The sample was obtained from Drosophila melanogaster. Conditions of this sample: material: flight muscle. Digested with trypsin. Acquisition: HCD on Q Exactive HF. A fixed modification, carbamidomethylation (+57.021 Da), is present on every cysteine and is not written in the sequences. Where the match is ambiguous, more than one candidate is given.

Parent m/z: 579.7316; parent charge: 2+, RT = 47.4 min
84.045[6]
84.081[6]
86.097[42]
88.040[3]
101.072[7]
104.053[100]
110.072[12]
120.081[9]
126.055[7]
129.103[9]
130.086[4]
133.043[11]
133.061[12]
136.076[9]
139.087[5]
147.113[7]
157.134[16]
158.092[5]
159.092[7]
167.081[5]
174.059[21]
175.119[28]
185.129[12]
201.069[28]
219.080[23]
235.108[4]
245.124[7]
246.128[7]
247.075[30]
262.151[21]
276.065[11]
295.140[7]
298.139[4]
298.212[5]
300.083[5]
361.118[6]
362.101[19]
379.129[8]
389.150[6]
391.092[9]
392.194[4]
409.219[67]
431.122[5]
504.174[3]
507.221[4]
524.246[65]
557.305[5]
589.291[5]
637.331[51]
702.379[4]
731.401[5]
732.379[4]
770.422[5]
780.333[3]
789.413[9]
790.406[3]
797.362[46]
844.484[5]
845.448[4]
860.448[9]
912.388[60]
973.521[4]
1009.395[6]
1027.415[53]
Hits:
#1 MDDCLDFSR	very strong
Mods: only the fixed ones
Molecular formula: C46H71N13O18S2
Theoretical neutral mass: 1157.4481 Da
Error: +0.4 ppm
Matched intensity: 71%
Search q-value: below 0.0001
Source protein: Ryanodine receptor (RyR, Q24498)
Position in protein: 385-393
Precursor neutral mass: 1157.449 Da
Order taken from the database: none
Peaks accounted for: {"imm. M": 104.053, "y3": 409.219, "y4": 524.246, "y7": 912.388, "y8": 1027.415, "y5": 637.331, "y6": 797.362, "imm. L/I": 86.097, "b2": 247.075, "y1": 175.119, "a2": 219.080, "y2": 262.151, "b3": 362.101, "int. DC": 276.065, "imm. C(cam)": 133.043, "int. DDC": 391.092, "imm. F": 120.081, "y2-NH3": 245.124, "y8-H2O": 1009.395, "int. DCL": 389.150, "y1-NH3": 158.092, "y3-NH3": 392.194, "int. FS": 235.108, "y4-NH3": 507.221, "int. DDCL": 504.174, "imm. D": 88.040, "y6-NH3": 780.333}